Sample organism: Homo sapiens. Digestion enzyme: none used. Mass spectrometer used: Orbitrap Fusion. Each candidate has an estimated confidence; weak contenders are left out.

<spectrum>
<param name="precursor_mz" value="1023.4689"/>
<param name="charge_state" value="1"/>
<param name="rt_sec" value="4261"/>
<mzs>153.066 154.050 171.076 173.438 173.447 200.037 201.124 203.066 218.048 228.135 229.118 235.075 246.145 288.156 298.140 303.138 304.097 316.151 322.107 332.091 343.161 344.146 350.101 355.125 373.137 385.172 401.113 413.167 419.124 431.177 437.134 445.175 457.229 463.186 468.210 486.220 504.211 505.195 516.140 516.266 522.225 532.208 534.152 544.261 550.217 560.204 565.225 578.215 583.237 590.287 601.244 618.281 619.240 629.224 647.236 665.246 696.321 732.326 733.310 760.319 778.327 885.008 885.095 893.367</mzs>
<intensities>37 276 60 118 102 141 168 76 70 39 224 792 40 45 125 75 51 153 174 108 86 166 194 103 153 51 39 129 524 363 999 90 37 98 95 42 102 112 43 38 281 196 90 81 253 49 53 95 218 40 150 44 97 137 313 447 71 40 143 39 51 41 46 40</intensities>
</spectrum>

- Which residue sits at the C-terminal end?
  L/I (leucine or isoleucine).

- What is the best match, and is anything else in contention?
  1. SM(ox)SDIDLNL	firm

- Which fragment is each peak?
  y2 +NL	246.145
b2 +SM(ox)	235.075
b3 +S	322.107
b4 +D	437.134
b5 +I	550.217
b6 +D	665.246
b7 +L	778.327
y2-H2O	228.135
y4-NH3	457.229
b2-CH4SO	171.076
b4-CH4SO	373.137
b4-H2O	419.124
b5-CH4SO	486.220
b5-H2O	532.208
b6-CH4SO	601.244
b6-H2O	647.236
b7-H2O	760.319
a5	522.225
internal-DI-CO	201.124
internal-SD	203.066
internal-DI	229.118
internal-SDI-H2O	298.140
internal-SDI	316.151
internal-M(ox)SD-H2O	332.091
internal-DLN	343.161
internal-DID	344.146
internal-M(ox)SD	350.101
internal-SDID	431.177
internal-M(ox)SDI	463.186